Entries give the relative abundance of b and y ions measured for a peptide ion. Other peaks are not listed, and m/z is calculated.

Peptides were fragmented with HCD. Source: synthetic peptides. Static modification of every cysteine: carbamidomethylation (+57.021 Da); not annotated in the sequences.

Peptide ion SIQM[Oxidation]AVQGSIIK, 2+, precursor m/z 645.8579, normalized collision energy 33
147.113(47) y(1)+
201.123(53) b(2)+
260.197(49) y(2)+
329.182(51) b(3)+
373.281(13) y(3)+
460.313(11) y(4)+
476.217(18) b(4)+
517.334(84) y(5)+
545.800(18) y(10)++
547.254(16) b(5)+
645.393(100) y(6)+
744.461(67) y(7)+
815.499(91) y(8)+
831.403(7) b(8)+
962.534(58) y(9)+
1090.593(24) y(10)+

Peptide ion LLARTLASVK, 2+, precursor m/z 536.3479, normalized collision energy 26
147.113(69) y(1)+
227.175(10) b(2)+
246.181(18) y(2)+
333.213(12) y(3)+
404.250(7) y(4)+
413.761(6) b(8)++
423.264(6) y(8)++
479.806(6) y(9)++
668.445(11) b(6)+
739.482(21) b(7)+
826.515(50) b(8)+
845.520(16) y(8)+
925.583(100) b(9)+

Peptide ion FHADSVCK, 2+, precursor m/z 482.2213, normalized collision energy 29
147.113(23) y(1)+
285.135(84) b(2)+
307.143(40) y(2)+
356.172(10) b(3)+
406.212(3) y(3)+
408.687(100) y(7)++
471.199(3) b(4)+
493.244(17) y(4)+
558.231(5) b(5)+
608.271(15) y(5)+
657.299(7) b(6)+
679.308(89) y(6)+
816.367(5) y(7)+

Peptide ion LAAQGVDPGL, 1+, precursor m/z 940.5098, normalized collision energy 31
185.128(26) b(2)+
189.123(5) y(2)+
256.166(16) b(3)+
286.176(100) y(3)+
384.224(29) b(4)+
401.203(54) y(4)+
441.246(21) b(5)+
540.314(24) b(6)+
557.293(6) y(6)+
655.341(41) b(7)+
685.352(10) y(7)+
756.389(5) y(8)+

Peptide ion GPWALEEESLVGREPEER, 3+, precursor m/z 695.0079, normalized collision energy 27
155.081(21) b(2)+
175.119(3) y(1)+
304.162(8) y(2)+
341.161(27) b(3)+
412.198(24) b(4)+
436.715(4) y(7)++
486.249(3) y(8)++
525.282(12) b(5)+
530.257(4) y(4)+
542.791(2) y(9)++
586.307(8) y(10)++
650.828(10) y(11)++
654.325(3) b(6)+
715.350(26) y(12)++
779.871(78) y(13)++
783.367(1) b(7)+
836.413(100) y(14)++
871.931(91) y(15)++
872.422(87) y(7)+
964.971(48) y(16)++

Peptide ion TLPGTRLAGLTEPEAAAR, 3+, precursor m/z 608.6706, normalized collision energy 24
215.139(13) b(2)+
307.666(17) y(6)++
388.230(2) y(4)+
434.256(4) b(9)++
517.273(1) y(5)+
614.326(21) y(6)+
743.368(3) y(7)+
756.910(3) y(15)++
805.436(100) y(16)++
844.416(2) y(8)+
867.505(1) b(9)+
1210.679(1) b(12)+

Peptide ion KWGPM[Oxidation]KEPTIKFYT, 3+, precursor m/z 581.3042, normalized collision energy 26
120.066(21) y(1)+
283.129(11) y(2)+
315.182(11) b(2)+
435.242(74) y(7)++
437.218(100) b(7)++
536.268(11) b(9)++
558.292(11) y(4)+
592.810(11) b(10)++
616.291(16) b(5)+
656.858(11) b(11)++
671.376(11) y(5)+
685.855(5) y(11)++
714.366(32) y(12)++
730.392(16) b(12)++
744.386(16) b(6)+
772.424(5) y(6)+
807.405(37) y(13)++
811.924(21) b(13)++
869.477(63) y(7)+
873.429(16) b(7)+

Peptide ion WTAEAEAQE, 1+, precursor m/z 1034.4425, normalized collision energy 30
276.119(78) y(2)+
288.134(79) b(2)+
347.156(34) y(3)+
359.171(49) b(3)+
476.199(26) y(4)+
488.214(100) b(4)+
547.236(18) y(5)+
559.251(92) b(5)+
688.294(82) b(6)+
759.331(66) b(7)+
887.389(22) b(8)+

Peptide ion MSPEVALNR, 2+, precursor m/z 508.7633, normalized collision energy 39
175.119(24) y(1)+
219.080(9) b(2)+
289.162(8) y(2)+
399.727(17) y(7)++
402.246(16) y(3)+
473.283(57) y(4)+
572.352(100) y(5)+
701.394(73) y(6)+
798.447(47) y(7)+
885.479(10) y(8)+